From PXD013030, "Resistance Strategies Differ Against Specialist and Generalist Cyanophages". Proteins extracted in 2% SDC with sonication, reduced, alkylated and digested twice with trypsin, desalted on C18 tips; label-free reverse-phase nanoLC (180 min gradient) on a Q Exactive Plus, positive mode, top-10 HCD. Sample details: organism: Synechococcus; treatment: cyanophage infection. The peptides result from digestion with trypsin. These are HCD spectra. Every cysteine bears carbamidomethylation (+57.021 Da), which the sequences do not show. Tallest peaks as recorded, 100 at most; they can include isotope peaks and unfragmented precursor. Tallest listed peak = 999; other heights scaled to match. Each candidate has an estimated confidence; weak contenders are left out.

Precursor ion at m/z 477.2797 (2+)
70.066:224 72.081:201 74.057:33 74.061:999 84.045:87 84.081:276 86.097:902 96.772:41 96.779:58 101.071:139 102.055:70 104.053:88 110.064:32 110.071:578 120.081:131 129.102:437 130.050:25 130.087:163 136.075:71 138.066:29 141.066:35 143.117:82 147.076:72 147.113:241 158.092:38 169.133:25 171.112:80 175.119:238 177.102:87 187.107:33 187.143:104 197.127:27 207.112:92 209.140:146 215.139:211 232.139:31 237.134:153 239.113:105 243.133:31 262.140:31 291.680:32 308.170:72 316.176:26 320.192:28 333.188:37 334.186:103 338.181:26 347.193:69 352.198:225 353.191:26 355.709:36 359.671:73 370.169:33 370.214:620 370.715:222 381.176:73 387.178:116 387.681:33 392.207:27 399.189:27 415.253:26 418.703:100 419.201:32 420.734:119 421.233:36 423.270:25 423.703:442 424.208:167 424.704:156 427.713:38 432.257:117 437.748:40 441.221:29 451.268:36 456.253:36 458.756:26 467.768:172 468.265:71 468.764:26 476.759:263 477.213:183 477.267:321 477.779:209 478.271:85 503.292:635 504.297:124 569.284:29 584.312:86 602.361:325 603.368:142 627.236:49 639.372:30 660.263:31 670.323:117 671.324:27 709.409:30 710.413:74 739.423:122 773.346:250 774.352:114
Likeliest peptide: LTHVAVTGR
Match confidence: 99%
Lower-ranked matches: nothing close
Theoretical neutral mass: 952.5454 Da
Precursor mass error: -0.6 ppm
Matched intensity: 52%
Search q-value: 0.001
Observed mass: 952.545 Da
Order not fixed by the main ion series: none
Assignments: 72.081 -> imm V, 74.061 -> imm T, 86.097 -> imm L/I, 110.071 -> imm H, 143.117 -> internal VA-CO, 158.092 -> y(1)-NH3, 171.112 -> internal VA, 175.119 -> y(1), 187.143 -> a(2), 197.127 -> b(2)-H2O, 209.140 -> internal HV-CO, 215.139 -> b(2), 232.139 -> y(2), 237.134 -> internal HV, 239.113 -> internal TH, 308.170 -> internal HVA, 333.188 -> y(3), 334.186 -> b(3)-H2O, 338.181 -> internal THV, 352.198 -> b(3), 370.214 -> y(7)(2+), 370.715 -> y(7)(2+)+i, 420.734 -> y(8)(2+), 421.233 -> y(8)(2+)+i, 423.270 -> a(4), 432.257 -> y(4), 451.268 -> b(4), 503.292 -> y(5), 504.297 -> y(5)+i, 602.361 -> y(6), 603.368 -> y(6)+i, 739.423 -> y(7)